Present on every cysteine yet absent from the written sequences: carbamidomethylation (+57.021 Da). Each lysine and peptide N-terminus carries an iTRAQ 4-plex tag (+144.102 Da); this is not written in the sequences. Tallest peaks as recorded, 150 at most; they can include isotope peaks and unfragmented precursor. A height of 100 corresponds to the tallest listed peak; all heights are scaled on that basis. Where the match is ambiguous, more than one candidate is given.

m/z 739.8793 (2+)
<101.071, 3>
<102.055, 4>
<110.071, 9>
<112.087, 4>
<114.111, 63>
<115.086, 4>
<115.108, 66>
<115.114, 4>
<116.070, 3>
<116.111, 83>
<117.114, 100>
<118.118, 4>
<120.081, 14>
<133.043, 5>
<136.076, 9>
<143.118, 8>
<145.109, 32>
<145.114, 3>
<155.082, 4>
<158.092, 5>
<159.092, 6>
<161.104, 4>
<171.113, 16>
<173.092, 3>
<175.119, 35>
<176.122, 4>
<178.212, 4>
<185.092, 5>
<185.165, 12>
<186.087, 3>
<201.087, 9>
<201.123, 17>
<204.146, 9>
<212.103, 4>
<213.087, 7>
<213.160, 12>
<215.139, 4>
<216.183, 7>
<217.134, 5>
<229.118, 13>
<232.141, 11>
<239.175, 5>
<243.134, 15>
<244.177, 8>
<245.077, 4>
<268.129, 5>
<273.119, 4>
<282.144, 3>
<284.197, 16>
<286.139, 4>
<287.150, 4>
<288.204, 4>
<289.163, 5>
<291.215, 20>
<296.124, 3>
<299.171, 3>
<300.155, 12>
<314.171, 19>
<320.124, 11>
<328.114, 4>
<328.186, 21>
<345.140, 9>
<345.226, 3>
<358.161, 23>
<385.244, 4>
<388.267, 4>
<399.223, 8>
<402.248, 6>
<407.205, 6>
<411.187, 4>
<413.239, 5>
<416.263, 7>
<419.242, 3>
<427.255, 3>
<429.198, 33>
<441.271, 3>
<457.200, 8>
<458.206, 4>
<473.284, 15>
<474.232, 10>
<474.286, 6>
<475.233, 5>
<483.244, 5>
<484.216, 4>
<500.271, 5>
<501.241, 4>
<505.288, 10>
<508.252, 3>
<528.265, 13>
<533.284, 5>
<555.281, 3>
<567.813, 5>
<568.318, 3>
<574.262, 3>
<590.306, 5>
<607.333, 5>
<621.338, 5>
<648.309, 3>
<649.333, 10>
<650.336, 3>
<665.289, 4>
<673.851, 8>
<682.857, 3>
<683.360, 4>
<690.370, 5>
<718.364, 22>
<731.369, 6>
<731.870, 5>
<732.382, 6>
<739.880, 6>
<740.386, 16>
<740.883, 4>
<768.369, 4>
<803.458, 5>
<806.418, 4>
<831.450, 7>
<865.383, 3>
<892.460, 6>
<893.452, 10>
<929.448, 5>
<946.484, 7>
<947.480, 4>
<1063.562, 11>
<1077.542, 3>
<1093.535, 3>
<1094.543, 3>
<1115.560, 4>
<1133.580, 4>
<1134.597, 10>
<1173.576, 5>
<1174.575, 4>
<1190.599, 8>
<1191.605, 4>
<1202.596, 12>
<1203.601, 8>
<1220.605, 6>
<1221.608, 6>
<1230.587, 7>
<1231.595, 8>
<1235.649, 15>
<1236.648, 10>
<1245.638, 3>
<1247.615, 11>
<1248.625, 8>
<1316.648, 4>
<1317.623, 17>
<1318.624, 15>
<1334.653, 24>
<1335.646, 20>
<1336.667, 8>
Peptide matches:
1) SGPFGQIFRPDN, probability 50%
2) SGPFGQLFRPDN, probability 50%
These differ only by I and L, which have the same mass.
Precursor neutral mass: 1477.744 Da
What each peak is under the best match: y3 +PDN at 345.140, y4 +R at 501.241, y5 +F at 648.309, y9 at 1093.535, y10 +P at 1190.599, y11 +G at 1247.615, b1 +S at 232.141, b2 +G at 289.163, b4 +PF at 533.284, b5 +G at 590.306, b6 +Q at 718.364, b7 +I at 831.450, b9(2+) +FR at 567.813, b11(2+) +PD at 673.851, y3-NH3 at 328.114, y4-NH3 at 484.216, y8-NH3 at 929.448, y10-NH3 at 1173.576, y11-NH3 at 1230.587, b10-H2O(2+) at 607.333, a1 at 204.146, a4 at 505.288, a6 at 690.370, a7 at 803.458, precursor-NH3(2+) at 731.369, precursor(2+) at 739.880, imm Q at 101.071, imm R-NH3 at 112.087, imm F at 120.081, tag ion at 145.109, reporter at 114.111, reporter at 115.108, reporter at 115.114, reporter at 116.111, reporter at 117.114, reporter isotope at 118.118, b9(2+) isotope at 568.318, precursor-NH3(2+) isotope at 731.870, y9 isotope at 1094.543, y10-NH3 isotope at 1174.575, y10 isotope at 1191.605, y11-NH3 isotope at 1231.595, y11 isotope at 1248.625

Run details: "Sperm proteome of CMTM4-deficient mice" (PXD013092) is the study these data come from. Source organism: Mus musculus. Cmtm4 knockout mice made by CRISPR-Cas9 show male infertility. Sperm proteins from pooled knockout and wild-type mice were compared by iTRAQ-labelled quantitative proteomics. The digest was prepared with trypsin. Acquired on Q Exactive.